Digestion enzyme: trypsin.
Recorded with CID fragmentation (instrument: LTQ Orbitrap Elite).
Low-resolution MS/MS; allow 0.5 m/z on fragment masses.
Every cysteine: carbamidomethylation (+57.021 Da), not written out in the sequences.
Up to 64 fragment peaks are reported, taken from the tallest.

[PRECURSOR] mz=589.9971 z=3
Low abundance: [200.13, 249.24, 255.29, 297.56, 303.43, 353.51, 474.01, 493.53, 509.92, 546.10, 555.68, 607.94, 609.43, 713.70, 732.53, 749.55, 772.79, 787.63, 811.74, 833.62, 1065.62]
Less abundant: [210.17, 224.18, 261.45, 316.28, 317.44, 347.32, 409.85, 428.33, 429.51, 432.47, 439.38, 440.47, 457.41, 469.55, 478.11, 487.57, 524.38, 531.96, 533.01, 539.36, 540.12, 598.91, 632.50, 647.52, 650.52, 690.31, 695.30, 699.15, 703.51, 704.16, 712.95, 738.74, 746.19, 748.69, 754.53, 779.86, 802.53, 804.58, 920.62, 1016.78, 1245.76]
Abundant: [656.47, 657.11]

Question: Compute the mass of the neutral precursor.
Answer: Neutral mass: 1766.969 Da; formula: (m/z − 1.00728) × 3.

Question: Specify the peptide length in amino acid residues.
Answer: The peptide is 18 residues long.

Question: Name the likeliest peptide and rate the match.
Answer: {"GGSAAIPPVTLTESLLNK": 0.99}

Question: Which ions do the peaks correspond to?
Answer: 255.29 [b4-18], 261.45 [y2], 316.28 [a5], 439.38 [b6-18], 457.41 [b6], 469.55 [y4-18], 487.57 [y4], 509.92 [y9^2], 607.94 [y11^2], 647.52 [y12-18^2], 656.47 [y12^2], 703.51 [y6], 704.16 [y13-18^2], 712.95 [y13^2], 732.53 [b9-18], 748.69 [y14^2], 754.53 [b16^2], 787.63 [y7-17], 804.58 [y7], 811.74 [b17^2], 833.62 [b10-18], 1065.62 [b12]